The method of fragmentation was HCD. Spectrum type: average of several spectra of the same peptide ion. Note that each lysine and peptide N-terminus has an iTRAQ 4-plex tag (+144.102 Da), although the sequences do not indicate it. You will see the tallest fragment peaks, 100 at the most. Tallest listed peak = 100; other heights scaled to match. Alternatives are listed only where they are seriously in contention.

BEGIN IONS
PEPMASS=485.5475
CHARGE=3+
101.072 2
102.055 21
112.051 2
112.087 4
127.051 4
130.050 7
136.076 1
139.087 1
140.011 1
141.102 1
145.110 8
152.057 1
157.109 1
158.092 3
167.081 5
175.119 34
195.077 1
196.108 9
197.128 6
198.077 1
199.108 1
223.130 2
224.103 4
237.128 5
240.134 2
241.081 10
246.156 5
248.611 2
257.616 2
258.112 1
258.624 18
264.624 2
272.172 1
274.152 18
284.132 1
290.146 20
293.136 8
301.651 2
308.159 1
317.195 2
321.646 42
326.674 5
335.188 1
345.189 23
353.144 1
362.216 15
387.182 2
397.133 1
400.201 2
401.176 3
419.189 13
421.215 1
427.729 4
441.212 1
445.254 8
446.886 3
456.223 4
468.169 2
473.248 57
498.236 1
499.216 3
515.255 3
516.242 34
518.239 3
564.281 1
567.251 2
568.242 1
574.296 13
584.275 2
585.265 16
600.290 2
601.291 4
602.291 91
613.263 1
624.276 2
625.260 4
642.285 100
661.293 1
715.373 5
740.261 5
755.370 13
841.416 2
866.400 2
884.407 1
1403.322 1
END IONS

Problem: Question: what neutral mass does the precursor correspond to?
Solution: 1453.621 Da; that is (m/z − 1.00728) times 3.

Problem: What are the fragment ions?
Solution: 175.12 = y1 +R | 290.15 = y2 +D | 419.19 = y3 +E | 516.24 = y4 +P | 258.62 = y4++ | 740.26 = y6 +GS(ph) | 274.15 = b1 +E | 345.19 = b2 +A | 473.25 = b3 +Q | 602.29 = b4 +E | 715.37 = b5 +L | 157.11 = y1-H2O | 158.09 = y1-NH3 | 401.18 = y3-H2O | 498.24 = y4-H2O | 499.22 = y4-NH3 | 293.14 = y5-H3PO4++ | 642.29 = y6-H3PO4 | 321.65 = y6-H3PO4++ | 884.41 = y8-H3PO4 | 456.22 = b3-NH3 | 584.28 = b4-H2O | 585.27 = b4-NH3 | 755.37 = b6-NH3 | 841.42 = b7-H3PO4 | 246.16 = a1 | 317.20 = a2 | 445.25 = a3 | 574.30 = a4 | 258.11 = internal-QE | 101.07 = imm Q | 102.06 = imm E | 112.09 = imm R-NH3 | 145.11 = cleaved tag

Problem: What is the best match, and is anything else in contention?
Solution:
#1 EAQELGS(ph)PEDR (0.99)

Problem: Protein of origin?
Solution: Rho guanine nucleotide exchange factor 2 (Arhgef2, Q60875), residues 925 to 935.

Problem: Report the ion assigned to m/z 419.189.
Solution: The ion y3 accounts for m/z 419.189: the last 3 residues (EDR), charge 1+.